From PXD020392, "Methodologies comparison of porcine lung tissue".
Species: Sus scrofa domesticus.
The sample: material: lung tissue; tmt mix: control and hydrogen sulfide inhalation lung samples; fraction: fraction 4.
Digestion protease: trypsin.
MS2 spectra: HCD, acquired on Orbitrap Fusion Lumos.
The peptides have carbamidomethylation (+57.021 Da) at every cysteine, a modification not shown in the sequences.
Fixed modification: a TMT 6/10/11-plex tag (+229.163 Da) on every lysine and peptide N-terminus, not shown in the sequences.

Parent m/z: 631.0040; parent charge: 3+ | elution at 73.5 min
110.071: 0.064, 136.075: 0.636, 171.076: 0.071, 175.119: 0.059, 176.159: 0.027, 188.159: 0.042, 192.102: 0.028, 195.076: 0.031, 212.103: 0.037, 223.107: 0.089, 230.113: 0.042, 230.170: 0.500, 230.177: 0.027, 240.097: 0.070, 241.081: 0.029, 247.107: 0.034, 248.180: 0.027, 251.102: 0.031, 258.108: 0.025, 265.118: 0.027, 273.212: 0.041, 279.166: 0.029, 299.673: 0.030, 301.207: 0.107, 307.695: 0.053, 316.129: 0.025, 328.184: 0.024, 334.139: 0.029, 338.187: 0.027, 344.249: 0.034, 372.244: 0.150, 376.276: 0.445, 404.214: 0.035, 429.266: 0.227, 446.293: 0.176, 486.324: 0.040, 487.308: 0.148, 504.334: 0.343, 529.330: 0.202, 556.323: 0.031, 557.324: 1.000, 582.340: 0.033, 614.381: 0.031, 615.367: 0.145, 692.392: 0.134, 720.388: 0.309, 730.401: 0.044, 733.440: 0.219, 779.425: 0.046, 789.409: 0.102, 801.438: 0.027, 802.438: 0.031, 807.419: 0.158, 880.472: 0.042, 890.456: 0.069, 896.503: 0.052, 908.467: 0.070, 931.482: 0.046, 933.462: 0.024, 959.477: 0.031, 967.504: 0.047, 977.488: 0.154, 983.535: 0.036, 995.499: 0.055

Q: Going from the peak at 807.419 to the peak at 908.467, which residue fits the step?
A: The interval measures 101.048 and matches threonine (T), residue mass 101.048.

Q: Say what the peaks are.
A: 136.075 (imm Y) | 212.103 (internal TQ-H2O) | 223.107 (internal YS-CO) | 230.113 (internal TQ) | 230.170 (cleaved tag) | 247.107 (internal YT-H2O) | 251.102 (internal YS) | 265.118 (internal YT) | 273.212 (a1) | 301.207 (b1) | 344.249 (a2) | 372.244 (b2) | 376.276 (y1) | 429.266 (b3) | 486.324 (y2-H2O) | 487.308 (y2-NH3) | 504.334 (y2) | 529.330 (a4) | 557.324 (b4) | 614.381 (y3-H2O) | 615.367 (y3-NH3) | 692.392 (a5) | 720.388 (b5) | 733.440 (y4) | 779.425 (a6) | 789.409 (b6-H2O) | 807.419 (b6) | 880.472 (a7) | 890.456 (b7-H2O) | 896.503 (y5) | 908.467 (b7) | 967.504 (a8) | 977.488 (b8-H2O) | 983.535 (y6) | 995.499 (b8)

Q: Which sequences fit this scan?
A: AAGQYSTSYTQQK (confidence 0.99)

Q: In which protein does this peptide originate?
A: Dynamin-like GTPase OPA1, mitochondrial (OPA1, A0A8D1N3H0), residues 254 to 266.

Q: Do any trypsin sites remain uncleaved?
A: It has none.

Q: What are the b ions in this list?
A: b1, b2, b3, b4, b5, b6, b7 and b8.

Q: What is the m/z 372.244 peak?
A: m/z 372.244 is b2: the first 2 residues (AA), charge 1+.